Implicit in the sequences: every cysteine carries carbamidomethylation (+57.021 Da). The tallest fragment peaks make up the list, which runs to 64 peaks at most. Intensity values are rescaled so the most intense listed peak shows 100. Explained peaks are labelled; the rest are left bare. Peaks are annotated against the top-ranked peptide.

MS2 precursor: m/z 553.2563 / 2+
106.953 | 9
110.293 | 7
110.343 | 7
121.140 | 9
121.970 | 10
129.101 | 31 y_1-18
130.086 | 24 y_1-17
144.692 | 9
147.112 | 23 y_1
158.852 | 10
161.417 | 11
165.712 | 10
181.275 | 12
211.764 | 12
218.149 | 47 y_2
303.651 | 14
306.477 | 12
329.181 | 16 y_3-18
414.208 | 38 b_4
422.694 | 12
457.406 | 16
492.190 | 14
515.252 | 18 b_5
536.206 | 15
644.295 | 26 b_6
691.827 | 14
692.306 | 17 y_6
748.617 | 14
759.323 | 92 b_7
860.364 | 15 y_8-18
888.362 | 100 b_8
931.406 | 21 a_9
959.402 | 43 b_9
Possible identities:
* RAADTEDEAK (confidence 99%)
Modifications: none
Molecular formula: C43H72N14O20
Theoretical neutral mass: 1104.5047 Da
Mass error: -6.0 ppm
Backbone bonds with an ion: 6 of 9
Observed mass: 1104.498 Da
Residues the ladder does not order: R1-D4

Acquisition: Proteolysis: trypsin. Fragmentation: HCD; instrument: Orbitrap Fusion Lumos.